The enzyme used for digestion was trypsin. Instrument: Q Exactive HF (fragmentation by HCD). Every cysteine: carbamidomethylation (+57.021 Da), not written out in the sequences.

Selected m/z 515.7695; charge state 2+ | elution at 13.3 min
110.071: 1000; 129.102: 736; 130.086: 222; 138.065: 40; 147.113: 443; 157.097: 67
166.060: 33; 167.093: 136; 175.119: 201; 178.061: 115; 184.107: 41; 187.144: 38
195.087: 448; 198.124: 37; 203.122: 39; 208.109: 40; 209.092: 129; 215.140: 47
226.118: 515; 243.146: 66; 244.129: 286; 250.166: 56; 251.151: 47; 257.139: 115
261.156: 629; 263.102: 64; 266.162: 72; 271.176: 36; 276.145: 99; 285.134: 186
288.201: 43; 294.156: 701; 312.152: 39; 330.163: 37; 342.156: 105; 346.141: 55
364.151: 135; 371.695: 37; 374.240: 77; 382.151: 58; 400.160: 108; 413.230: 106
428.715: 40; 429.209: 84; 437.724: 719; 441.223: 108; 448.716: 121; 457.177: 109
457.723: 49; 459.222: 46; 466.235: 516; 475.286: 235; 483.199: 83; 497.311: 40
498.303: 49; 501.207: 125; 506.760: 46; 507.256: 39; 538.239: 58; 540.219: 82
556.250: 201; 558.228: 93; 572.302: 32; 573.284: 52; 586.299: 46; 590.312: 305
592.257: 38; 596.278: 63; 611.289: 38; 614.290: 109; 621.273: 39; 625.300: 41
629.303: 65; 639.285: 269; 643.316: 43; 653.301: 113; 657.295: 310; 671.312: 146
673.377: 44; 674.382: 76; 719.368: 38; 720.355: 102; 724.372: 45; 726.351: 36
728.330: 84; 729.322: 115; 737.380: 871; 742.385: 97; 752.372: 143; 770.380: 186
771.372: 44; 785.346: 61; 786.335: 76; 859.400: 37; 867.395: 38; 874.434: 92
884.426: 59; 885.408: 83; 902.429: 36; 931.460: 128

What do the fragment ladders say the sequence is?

The precursor is at m/z 515.7695, its charge is 2+, and its neutral mass is 1029.524 Da.

We read the y series from the C-terminus, starting from water plus a proton (19.018):
y1 147.113: +128.095 = K
y2 261.156: +114.043 = N
y3 374.240: +113.084 = L/I
y4 475.286: +101.046 = T
y5 590.312: +115.026 = D
y6 737.380: +147.068 = F
y7 874.434: +137.054 = H
y8 931.460: +57.026 = G
Between the last y ion and the whole peptide (MH+): 99.07 = V

Here is the b series, read from the N-terminus and starting from a proton (1.007):
b? 157.097: +156.090 = a gap (could be R, or G + V, in either order)
b? 294.156: +137.059 = H
b? 441.223: +147.067 = F
b? 556.250: +115.027 = D
b? 657.295: +101.045 = T
b? 770.380: +113.085 = L/I
b? 884.426: +114.046 = N
From the last b ion to the whole peptide (MH+, less water): 128.10 = K

Record: peptide VGHFDTLNK, matched; mass 1029.524 Da, calculated. The ladders do not distinguish L from I.

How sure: high, 99%
Annotation: [(110.07, "immonium H"), (737.38, "y6"), (129.10, "a2"), (437.72, "y7++"), (294.16, "b3"), (261.16, "y2"), (466.24, "y8++"), (195.09, "internal GH"), (147.11, "y1"), (657.30, "b6"), (590.31, "y5"), (244.13, "y2-NH3"), (639.29, "b6-H2O"), (475.29, "y4"), (130.09, "y1-NH3"), (556.25, "b5"), (285.13, "internal HF"), (770.38, "b7"), (752.37, "b7-H2O"), (167.09, "internal GH-CO"), (364.15, "internal FDT"), (931.46, "y8"), (501.21, "internal HFDT"), (257.14, "internal HF-CO"), (400.16, "internal HFD"), (441.22, "b4"), (413.23, "a4"), (342.16, "internal GHF"), (720.36, "y6-NH3"), (276.15, "b3-H2O"), (742.39, "a7"), (874.43, "y7"), (429.21, "y7-NH3++"), (374.24, "y3"), (266.16, "a3"), (157.10, "b2"), (243.15, "y2-H2O"), (629.30, "a6"), (263.10, "internal FD"), (884.43, "b8"), (538.24, "b5-H2O"), (346.14, "internal FDT-H2O"), (573.28, "y5-NH3"), (457.72, "y8-NH3++"), (215.14, "internal TL"), (506.76, "prec-H2O++"), (428.72, "y7-H2O++"), (312.15, "internal DTL-H2O"), (507.26, "prec-NH3++"), (719.37, "y6-H2O"), (187.14, "internal TL-CO"), (867.40, "b8-NH3"), (330.16, "internal DTL"), (572.30, "y5-H2O")]